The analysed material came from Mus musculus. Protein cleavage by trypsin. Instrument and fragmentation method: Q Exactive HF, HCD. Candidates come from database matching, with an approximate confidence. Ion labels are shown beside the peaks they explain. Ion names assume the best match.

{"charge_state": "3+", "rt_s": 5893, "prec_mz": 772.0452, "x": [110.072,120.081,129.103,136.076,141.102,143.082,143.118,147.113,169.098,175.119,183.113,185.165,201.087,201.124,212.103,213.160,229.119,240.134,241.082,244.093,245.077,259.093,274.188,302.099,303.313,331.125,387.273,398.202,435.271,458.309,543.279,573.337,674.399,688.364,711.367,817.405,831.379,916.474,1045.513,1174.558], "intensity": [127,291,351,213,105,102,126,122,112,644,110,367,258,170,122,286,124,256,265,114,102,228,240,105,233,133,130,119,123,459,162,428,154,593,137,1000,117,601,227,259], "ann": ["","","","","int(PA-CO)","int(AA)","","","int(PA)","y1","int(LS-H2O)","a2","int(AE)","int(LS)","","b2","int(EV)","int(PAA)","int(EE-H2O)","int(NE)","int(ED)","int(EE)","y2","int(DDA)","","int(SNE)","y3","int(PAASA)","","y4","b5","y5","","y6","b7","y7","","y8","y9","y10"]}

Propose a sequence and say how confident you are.
* VLSNEPAASAAEEEVEDDALVR [99%]

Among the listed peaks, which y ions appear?
y1, y2, y3, y4, y5, y6, y7, y8, y9 and y10.

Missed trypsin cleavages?
Zero.